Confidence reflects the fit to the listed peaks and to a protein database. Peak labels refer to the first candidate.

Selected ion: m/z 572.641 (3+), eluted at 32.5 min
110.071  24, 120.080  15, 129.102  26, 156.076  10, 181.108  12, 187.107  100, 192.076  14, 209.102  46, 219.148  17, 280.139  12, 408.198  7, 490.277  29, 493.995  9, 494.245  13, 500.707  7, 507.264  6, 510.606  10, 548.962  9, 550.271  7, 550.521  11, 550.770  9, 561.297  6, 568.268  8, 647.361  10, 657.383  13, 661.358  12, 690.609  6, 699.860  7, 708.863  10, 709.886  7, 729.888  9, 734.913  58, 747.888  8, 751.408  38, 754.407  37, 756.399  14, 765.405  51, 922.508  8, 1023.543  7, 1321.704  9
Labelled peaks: 187.11 is y2, 754.41 is y14(2+), 548.96 is y15(3+), 209.10 is b2, 280.14 is b3, 408.20 is b4, 507.26 is b5, 708.86 is b13(2+), 765.41 is b14(2+), 709.89 is y13-H2O(2+), 699.86 is b13-H2O(2+), 756.40 is b14-H2O(2+), 181.11 is a2, 110.07 is H immonium
Call: AHAQVTWHKRGGSLPA (probable)
Mods: none | Molecular formula: C76H118N26O20 | Theoretical neutral mass: 1714.9016 Da | Intensity explained: 48% | Protein: Basement membrane-specific heparan sulfate proteoglycan core protein (HSPG2, P98160) | Taxon: Homo sapiens | Measured neutral mass: 1714.901 Da

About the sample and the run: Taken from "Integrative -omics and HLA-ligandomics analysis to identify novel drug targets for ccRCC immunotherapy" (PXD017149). Organism of origin: Homo sapiens. Sample details: material: tumor tissue; clinical group: clear cell renal cell carcinoma; extract: HLA class II peptides (Tü39 and L243 immunoprecipitation). The workflow contained no protease digestion step. Peptides were fragmented with HCD and the spectra were recorded on LTQ Orbitrap.